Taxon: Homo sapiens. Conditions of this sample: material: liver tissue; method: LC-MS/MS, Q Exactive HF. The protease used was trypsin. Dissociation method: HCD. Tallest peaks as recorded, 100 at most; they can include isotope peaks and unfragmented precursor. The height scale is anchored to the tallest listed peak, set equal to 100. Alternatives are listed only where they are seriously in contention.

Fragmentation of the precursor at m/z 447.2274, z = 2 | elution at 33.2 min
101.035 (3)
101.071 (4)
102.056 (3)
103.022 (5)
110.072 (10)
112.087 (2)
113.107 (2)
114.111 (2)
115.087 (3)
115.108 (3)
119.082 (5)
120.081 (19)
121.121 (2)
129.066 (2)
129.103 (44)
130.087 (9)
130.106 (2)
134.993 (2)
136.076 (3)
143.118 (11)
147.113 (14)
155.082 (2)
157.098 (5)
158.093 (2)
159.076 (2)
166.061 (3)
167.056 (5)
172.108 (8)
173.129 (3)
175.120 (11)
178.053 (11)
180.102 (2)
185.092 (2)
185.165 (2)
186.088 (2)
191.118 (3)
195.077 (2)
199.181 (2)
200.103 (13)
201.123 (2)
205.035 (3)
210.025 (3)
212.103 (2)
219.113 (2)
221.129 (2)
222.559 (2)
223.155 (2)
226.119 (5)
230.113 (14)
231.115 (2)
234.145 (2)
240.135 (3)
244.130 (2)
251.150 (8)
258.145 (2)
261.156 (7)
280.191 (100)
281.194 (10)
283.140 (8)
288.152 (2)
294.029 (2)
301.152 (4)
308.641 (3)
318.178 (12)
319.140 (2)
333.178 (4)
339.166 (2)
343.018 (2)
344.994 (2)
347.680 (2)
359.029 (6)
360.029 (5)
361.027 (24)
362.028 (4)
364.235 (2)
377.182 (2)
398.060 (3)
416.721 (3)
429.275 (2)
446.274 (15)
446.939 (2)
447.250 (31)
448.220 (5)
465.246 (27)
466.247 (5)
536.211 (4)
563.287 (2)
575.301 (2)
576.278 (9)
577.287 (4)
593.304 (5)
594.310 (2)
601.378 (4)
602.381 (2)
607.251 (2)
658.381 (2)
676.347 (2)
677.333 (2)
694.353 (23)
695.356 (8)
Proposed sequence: [Carbamyl]-GVTQFGNK
Est. probability: 0.99
Formula: C38H60N12O13
Calculated monoisotopic mass: 892.4403 Da
Protein: Cleavage and polyadenylation specificity factor subunit 5 (NUDT21, O43809)
Residues: 16-23
Species: Homo sapiens
Precursor neutral mass: 892.440 Da
Fragment ions:
ion	m/z
b1	101.035
imm. Q	101.071
imm. F	120.081
y1-H2O	129.103
y1-NH3	130.087
y1-H2O iso1	130.106
y1	147.113
a2	172.108
b2	200.103
y2-NH3	244.130
y2	261.156
b3-H2O	283.140
b3	301.152
y3	318.178
FGN internal	319.140
y6-NH3++	339.166
y6++	347.680
TQF internal	377.182
y4	465.246
y4 iso1	466.247
b5	576.278
b5 iso1	577.287
y5	593.304
y5 iso1	594.310
y6-H2O	676.347
y6-NH3	677.333
y6	694.353
y6 iso1	695.356